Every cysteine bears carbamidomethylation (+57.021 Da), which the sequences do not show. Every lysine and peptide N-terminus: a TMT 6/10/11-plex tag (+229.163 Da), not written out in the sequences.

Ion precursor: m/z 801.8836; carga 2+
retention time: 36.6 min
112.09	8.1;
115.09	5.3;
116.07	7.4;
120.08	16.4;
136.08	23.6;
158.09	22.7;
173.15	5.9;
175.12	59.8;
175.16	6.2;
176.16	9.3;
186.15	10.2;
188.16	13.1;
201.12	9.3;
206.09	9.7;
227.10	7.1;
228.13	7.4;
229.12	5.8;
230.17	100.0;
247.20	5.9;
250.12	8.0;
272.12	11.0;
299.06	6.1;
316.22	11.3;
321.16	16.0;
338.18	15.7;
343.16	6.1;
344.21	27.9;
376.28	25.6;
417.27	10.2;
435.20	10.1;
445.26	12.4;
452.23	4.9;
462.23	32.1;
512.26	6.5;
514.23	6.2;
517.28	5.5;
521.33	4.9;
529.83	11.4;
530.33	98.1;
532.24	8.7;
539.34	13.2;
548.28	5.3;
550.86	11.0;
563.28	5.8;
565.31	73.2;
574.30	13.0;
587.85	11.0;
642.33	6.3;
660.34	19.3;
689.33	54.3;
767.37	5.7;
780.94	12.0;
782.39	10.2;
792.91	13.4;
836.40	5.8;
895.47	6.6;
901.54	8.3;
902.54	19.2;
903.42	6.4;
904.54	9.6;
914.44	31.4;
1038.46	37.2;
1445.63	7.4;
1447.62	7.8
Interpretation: NTQ[+0.9840]DFSDINYR
ID confidence: 99%
Also possible: nothing close
PTMs: deamidation on Q3; Calculated mass: 1601.7525 Da; Mass error: +0.1 ppm; Share of listed intensity explained: 56%; Backbone bonds with an ion: 9 of 10; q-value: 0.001; Order not fixed by the main ion series: S6-D7
Matched peaks: 112.09 (Imm-R-NH3) | 120.08 (Imm-F) | 136.08 (Imm-Y) | 158.09 (y1-NH3) | 175.12 (y1) | 201.12 (int(DI-CO)) | 228.13 (int(IN)) | 229.12 (int(DI)) | 230.17 (intact tag) | 316.22 (a1) | 321.16 (y2-NH3) | 338.18 (y2) | 343.16 (int(DIN)) | 344.21 (b1) | 417.27 (a2) | 435.20 (y3-NH3) | 445.26 (b2) | 452.23 (y3) | 548.28 (y4-NH3) | 565.31 (y4) | 574.30 (b3) | 689.33 (b4) | 767.37 (y6) | 836.40 (b5) | 914.44 (y7) | 1038.46 (b7)

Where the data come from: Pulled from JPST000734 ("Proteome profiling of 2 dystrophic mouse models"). Species sampled: Mus musculus. Sample details: strain: C57BL/6 background; material: tibialis anterior muscle; health: mixed: healthy and Duchenne muscular dystrophy models; time: 80 weeks of age; multiplexed genotypes: wild type, mdx, mdx52 (3 mice each); fraction: IEF fraction 14. Digestion enzyme: trypsin. Fragmentation was carried out by HCD, with Q Exactive as the instrument.